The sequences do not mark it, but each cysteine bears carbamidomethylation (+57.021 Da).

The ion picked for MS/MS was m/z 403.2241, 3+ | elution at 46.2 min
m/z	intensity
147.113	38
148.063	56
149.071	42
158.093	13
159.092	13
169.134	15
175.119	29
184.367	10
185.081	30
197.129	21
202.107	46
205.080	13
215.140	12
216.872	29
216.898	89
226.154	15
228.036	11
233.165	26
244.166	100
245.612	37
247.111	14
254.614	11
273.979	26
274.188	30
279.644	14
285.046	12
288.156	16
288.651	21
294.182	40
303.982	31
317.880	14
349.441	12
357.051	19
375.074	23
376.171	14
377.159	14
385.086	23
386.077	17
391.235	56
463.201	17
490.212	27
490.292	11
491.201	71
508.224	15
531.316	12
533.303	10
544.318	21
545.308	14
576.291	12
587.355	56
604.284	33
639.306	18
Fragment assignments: 147.113 -> y1+, 226.154 -> y2-H2O+, 244.166 -> y2+, 245.612 -> b4-H2O++, 254.614 -> b4++, 294.182 -> y5++, 376.171 -> b3-H2O+, 377.159 -> b3-NH3+, 391.235 -> y3+, 490.212 -> b4-H2O+, 491.201 -> b4-NH3+, 508.224 -> b4+, 587.355 -> y5+, 604.284 -> b5-NH3+
Likeliest peptide: QQHNLPVFPK (firm, 99%)
Chemical formula: C56H86N16O14
Precursor mass error: -0.4 ppm
Matched intensity: 38%
Bond coverage: 5 of 9
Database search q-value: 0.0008
From protein: ARFGEF family member 3 (ARFGEF3, E1BPS4)
Location: 2033-2042
Taxon: Bos taurus
Precursor neutral mass: 1206.650 Da

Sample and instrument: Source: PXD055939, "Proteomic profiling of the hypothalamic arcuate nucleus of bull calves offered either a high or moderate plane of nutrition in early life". The sample derives from Bos taurus. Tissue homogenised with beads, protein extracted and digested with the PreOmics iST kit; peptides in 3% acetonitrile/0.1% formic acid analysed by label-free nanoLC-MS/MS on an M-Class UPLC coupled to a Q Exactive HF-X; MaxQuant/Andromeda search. The sample: material: hypothalamic arcuate nucleus. The protease here was trypsin. MS/MS fragmentation: HCD.